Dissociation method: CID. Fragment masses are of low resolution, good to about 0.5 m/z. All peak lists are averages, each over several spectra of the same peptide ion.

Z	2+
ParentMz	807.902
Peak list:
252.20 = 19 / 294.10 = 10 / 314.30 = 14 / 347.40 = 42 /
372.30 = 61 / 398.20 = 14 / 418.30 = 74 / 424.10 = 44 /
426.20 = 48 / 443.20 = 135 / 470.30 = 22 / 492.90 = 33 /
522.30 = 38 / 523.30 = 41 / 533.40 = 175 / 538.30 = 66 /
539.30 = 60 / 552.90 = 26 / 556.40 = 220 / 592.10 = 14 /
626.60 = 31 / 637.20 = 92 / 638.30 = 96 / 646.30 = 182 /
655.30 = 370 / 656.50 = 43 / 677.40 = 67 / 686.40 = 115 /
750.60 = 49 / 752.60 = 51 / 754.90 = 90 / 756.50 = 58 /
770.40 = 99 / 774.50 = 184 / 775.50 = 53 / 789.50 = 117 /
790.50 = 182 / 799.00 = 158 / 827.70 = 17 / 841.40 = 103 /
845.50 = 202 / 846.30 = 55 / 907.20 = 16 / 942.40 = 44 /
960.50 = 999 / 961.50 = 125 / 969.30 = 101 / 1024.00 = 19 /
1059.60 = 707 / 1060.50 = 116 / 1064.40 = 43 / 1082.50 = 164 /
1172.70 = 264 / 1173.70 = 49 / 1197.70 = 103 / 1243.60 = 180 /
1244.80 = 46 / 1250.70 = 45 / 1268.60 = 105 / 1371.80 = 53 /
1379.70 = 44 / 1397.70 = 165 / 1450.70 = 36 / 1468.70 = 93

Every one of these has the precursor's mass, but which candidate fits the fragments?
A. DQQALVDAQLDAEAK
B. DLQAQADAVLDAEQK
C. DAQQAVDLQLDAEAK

Option: A; peptide: DQQALVDAQLDAEAK.

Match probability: 0.99
Peak identities: y3 = 347.40; y4 = 418.30; y5 = 533.40; y6 = 646.30; y7 = 774.50; y8 = 845.50; y9 = 960.50; y10 = 1059.60; y11 = 1172.70; y12 = 1243.60; y13 = 1371.80; y13²⁺ = 686.40; y14²⁺ = 750.60; b3 = 372.30; b4 = 443.20; b5 = 556.40; b6 = 655.30; b7 = 770.40; b8 = 841.40; b9 = 969.30; b10 = 1082.50; b11 = 1197.70; b12 = 1268.60; b13 = 1397.70; b14 = 1468.70; y7-H2O = 756.50; y9-H2O = 942.40; y13-H2O²⁺ = 677.40; b4-NH3 = 426.20; b5-H2O = 538.30; b6-H2O = 637.20; b6-NH3 = 638.30; b10-H2O = 1064.40; b12-H2O = 1250.70; b13-H2O = 1379.70; b14-H2O = 1450.70; p-H2O²⁺ = 799.00; y7 13C = 775.50; y9 13C = 961.50; y10 13C = 1060.50; y11 13C = 1173.70